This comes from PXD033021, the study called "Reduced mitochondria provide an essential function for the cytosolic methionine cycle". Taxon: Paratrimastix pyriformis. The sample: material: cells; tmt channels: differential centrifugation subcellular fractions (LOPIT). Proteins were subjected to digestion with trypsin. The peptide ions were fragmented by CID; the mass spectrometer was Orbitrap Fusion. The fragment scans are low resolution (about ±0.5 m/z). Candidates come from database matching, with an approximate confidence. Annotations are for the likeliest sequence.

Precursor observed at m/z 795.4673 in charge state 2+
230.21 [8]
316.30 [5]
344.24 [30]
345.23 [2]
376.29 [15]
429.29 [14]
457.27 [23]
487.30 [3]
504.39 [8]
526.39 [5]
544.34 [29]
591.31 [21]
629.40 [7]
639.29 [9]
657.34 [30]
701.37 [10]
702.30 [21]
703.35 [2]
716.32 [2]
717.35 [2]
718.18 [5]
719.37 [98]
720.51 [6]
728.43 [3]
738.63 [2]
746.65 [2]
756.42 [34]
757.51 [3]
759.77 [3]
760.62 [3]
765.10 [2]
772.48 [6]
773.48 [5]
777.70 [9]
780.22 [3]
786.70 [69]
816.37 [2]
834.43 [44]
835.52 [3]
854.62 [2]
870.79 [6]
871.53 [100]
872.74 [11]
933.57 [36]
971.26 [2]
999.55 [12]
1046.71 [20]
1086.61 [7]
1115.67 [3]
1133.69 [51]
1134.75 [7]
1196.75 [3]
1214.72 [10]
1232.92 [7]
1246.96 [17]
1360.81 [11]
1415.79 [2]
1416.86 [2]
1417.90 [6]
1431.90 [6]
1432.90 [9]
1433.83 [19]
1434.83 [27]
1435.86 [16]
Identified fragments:
316.30: a1
344.24: b1
376.29: y1
429.29: a2
457.27: b2
487.30: y2-NH3
504.39: y2
526.39: b3-H2O
544.34: b3
591.31: y3
629.40: a4
639.29: b4-H2O
657.34: b4
701.37: y4-H2O
719.37: y4
720.51: y4 iso1
728.43: a5
738.63: b5-H2O
756.42: b5
757.51: b5 iso1
786.70: prec-H2O++
816.37: y5-H2O
834.43: y5
835.52: y5 iso1
854.62: b6-NH3
871.53: b6
933.57: y6
999.55: b7
1046.71: y7
1086.61: b8
1115.67: y8-H2O
1133.69: y8
1134.75: y8 iso1
1196.75: b9-H2O
1214.72: b9
Top hit: (+229.16)-NISLVDQSQK(+229.16)
Confidence in the match: 99%
Error: +0.6 ppm
Protein's organism: Paratrimastix pyriformis